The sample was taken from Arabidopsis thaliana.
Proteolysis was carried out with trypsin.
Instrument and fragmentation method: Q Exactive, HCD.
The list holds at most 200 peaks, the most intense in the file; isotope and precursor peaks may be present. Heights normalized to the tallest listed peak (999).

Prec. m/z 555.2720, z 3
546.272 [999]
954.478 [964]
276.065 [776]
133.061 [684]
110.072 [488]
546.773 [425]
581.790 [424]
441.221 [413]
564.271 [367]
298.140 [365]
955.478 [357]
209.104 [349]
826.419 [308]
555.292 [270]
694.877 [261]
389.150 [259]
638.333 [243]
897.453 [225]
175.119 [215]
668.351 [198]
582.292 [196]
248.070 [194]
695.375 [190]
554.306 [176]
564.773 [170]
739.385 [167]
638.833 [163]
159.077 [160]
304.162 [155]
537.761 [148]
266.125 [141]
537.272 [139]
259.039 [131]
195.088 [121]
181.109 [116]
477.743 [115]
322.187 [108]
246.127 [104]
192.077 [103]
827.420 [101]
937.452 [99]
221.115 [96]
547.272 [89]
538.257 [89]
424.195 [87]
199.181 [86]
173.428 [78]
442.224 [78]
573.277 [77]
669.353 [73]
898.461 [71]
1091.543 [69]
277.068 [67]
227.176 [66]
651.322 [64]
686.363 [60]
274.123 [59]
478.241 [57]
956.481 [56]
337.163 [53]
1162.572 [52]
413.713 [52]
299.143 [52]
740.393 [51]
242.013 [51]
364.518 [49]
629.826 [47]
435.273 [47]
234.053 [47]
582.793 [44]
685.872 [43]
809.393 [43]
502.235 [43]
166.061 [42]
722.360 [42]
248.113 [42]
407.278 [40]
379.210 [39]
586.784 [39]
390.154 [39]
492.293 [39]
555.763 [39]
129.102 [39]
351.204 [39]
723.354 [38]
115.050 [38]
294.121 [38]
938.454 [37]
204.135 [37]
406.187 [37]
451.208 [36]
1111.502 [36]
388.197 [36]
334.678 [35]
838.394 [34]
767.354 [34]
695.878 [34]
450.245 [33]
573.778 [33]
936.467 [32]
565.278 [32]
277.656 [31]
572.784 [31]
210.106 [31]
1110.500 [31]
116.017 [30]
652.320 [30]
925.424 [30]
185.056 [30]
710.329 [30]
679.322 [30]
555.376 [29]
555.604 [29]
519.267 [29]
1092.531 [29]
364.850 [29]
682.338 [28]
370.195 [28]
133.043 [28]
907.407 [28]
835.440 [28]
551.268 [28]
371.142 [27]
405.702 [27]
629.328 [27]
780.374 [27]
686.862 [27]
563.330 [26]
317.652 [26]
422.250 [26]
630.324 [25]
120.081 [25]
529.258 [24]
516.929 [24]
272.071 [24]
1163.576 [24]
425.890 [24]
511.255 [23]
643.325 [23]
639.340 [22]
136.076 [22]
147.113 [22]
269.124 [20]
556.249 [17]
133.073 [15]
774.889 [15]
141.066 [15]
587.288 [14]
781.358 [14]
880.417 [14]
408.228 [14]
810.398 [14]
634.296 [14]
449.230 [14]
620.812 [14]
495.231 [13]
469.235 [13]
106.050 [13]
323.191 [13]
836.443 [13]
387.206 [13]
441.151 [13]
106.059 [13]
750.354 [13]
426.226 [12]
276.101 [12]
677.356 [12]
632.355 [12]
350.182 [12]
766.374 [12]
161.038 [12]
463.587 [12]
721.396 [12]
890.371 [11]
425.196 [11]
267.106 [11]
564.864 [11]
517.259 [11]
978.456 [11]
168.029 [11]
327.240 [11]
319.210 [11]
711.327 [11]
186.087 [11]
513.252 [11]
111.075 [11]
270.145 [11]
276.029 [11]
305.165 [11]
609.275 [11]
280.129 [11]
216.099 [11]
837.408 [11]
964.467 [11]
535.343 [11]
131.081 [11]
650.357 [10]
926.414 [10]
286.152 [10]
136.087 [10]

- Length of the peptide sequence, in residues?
  15 residues long.

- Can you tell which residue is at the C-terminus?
  Arginine, i.e. R.

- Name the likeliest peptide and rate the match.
  DC[Carbamidomethyl]LIAHGASANLHER
Probability correct: 99%
Lower-ranked matches: none

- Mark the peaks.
  175.119 is y1; 304.162 is y2; 441.221 is y3; 221.115 is y3^2; 277.656 is y4^2; 668.351 is y5; 334.678 is y5^2; 739.385 is y6; 370.195 is y6^2; 826.419 is y7; 413.713 is y7^2; 897.453 is y8; 449.230 is y8^2; 954.478 is y9; 477.743 is y9^2; 1091.543 is y10; 546.272 is y10^2; 1162.572 is y11; 581.790 is y11^2; 638.333 is y12^2; 425.890 is y12^3; 694.877 is y13^2; 463.587 is y13^3; 774.889 is y14^2; 516.929 is y14^3; 276.065 is b2; 389.150 is b3; 502.235 is b4; 573.277 is b5; 710.329 is b6; 767.354 is b7; 838.394 is b8; 925.424 is b9; 1110.500 is b11; 286.152 is y2-18; 424.195 is y3-17; 651.322 is y5-17; 722.360 is y6-17; 809.393 is y7-17; 936.467 is y9-18; 937.452 is y9-17; 537.761 is y10-17^2; 572.784 is y11-18^2; 629.328 is y12-18^2; 629.826 is y12-17^2; 685.872 is y13-18^2; 686.363 is y13-17^2; 766.374 is y14-17^2; 371.142 is b3-18; 907.407 is b9-18; 978.456 is b10-18; 248.070 is a2; 682.338 is a6; 810.398 is a8; 131.081 is internal AS-28; 141.066 is internal AS-18; 159.077 is internal AS; 181.109 is internal AH-28; 186.087 is internal AN; 195.088 is internal HG; 199.181 is internal LI-28; 209.104 is internal AH; 216.099 is internal GAS; 227.176 is internal LI; 246.127 is internal C[Carbamidomethyl]L-28; 266.125 is internal AHG; 274.123 is internal C[Carbamidomethyl]L; 322.187 is internal IAH; 337.163 is internal AHGA; 379.210 is internal IAHG; 387.206 is internal C[Carbamidomethyl]LI; 435.273 is internal LIAH; 110.072 is Imm-H; 133.043 is Imm-C(cam); 111.075 is Imm-H+i; 210.106 is internal AH+i; 277.068 is b2+i; 305.165 is y2+i; 323.191 is internal IAH+i; 390.154 is b3+i; 425.196 is y3-17+i; 426.226 is y12^3+i; 442.224 is y3+i; 478.241 is y9^2+i; 517.259 is y14^3+i; 546.773 is y10^2+i; 547.272 is y10^2+2i; 582.292 is y11^2+i; 582.793 is y11^2+2i; 630.324 is y12-17^2+i; 638.833 is y12^2+i; 639.340 is y12^2+2i; 652.320 is y5-17+i; 669.353 is y5+i; 686.862 is y13-17^2+i; 695.375 is y13^2+i; 695.878 is y13^2+2i; 711.327 is b6+i; 740.393 is y6+i; 827.420 is y7+i; 898.461 is y8+i; 938.454 is y9-17+i; 955.478 is y9+i; 956.481 is y9+2i; 1111.502 is b11+i; 1163.576 is y11+i